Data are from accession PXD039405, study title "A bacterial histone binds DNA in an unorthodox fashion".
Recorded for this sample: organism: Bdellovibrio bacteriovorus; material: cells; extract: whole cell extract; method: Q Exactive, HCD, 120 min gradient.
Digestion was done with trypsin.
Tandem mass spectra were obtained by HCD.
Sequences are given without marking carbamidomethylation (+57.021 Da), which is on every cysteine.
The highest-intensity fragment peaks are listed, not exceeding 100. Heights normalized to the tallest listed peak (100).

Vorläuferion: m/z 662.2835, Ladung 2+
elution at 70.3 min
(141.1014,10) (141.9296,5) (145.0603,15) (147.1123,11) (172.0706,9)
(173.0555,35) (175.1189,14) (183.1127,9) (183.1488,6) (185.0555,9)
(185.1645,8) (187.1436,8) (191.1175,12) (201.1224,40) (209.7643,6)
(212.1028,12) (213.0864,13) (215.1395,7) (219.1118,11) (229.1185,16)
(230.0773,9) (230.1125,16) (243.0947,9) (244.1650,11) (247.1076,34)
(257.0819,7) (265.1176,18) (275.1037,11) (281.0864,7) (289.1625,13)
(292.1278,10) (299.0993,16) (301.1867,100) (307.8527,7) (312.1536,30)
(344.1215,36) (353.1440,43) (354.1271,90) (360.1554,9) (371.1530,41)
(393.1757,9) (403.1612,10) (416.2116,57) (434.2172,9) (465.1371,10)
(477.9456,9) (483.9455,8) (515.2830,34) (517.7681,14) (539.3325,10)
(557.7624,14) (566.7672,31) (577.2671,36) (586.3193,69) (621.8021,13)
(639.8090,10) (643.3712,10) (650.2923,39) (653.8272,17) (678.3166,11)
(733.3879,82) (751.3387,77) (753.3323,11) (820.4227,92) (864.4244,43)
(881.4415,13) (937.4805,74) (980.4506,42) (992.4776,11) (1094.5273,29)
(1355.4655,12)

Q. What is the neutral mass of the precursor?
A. 1322.552 Da, from (m/z − 1.00728) × 2.

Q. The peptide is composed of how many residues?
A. 13 residues in total.

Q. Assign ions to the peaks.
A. 147.1123 y1; 244.1650 y2; 301.1867 y3; 416.2116 y4; 515.2830 y5; 586.3193 y6; 733.3879 y7; 820.4227 y8; 980.4506 y9; 173.0555 b2; 230.0773 b3; 344.1215 b4; 145.0603 a2

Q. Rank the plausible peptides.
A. DGGNCSFAVDGPK
Confidence: confident, 99%
Likely interfering peptide: EVTQLTSEMQR/2 at m/z 661.32, with 175.1189 y1; 229.1185 b2; 434.2172 y3; 650.2923 y5; 751.3387 y6; 864.4244 y7; 992.4776 y8